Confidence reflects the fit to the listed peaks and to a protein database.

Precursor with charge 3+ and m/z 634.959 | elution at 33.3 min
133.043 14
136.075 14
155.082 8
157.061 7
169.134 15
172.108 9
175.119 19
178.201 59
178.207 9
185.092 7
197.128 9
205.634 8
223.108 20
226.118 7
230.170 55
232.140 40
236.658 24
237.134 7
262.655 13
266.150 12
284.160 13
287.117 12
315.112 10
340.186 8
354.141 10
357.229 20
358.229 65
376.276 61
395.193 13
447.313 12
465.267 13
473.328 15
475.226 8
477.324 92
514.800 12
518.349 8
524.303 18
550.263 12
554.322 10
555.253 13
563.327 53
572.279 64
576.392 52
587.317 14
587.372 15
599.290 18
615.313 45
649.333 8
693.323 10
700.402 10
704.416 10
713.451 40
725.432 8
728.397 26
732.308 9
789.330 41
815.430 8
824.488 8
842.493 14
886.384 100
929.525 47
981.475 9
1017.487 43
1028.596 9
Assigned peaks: 175.119: y1 +R | 232.140: y2 +G | 475.226: y4 +QD | 572.279: y5 +P | 732.308: y6 +C(cam) | 789.330: y7 +G | 886.384: y8 +P | 358.229: b1 +(tmt)-Q | 615.313: b3 +PC(cam) | 728.397: b4 +L | 815.430: b5 +S | 1017.487: b7 +SD | 555.253: y5-NH3 | 587.317: a3 | 700.402: a4 | 315.112: internal PGC(cam) | 133.043: Imm-C(cam) | 230.170: intact tag
Likeliest peptide: (tmt)-QPC(cam)LSSDPGC(cam)PQDGR
Assignment confidence: secure, 99%
Chemical formula: C73[13C]4H124N23[15N]O28S2
Calculated monoisotopic mass: 1901.8563 Da
Share of listed intensity explained: 41%
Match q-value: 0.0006
Protein match: Biotinidase (Btd, Q8CIF4)
Location: 154-168
Measured neutral mass: 1901.855 Da
Residues the ladder does not order: P2-C3, S6-D7, Q12-D13

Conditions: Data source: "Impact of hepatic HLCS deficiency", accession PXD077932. The sample was sourced from Mus musculus. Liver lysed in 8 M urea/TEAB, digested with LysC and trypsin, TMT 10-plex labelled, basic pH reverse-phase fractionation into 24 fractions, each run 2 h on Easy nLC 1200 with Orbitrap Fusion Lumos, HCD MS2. The sample: run type: fraction series; material: liver; genotype: Hlcs floxed; time: 24 h fasted; tmt mix: eGFP-injected control and iCre-injected Hlcs liver knockout; fraction: 12. The peptides come from proteins digested with trypsin. MS instrument: Orbitrap Fusion Lumos | fragmentation: HCD.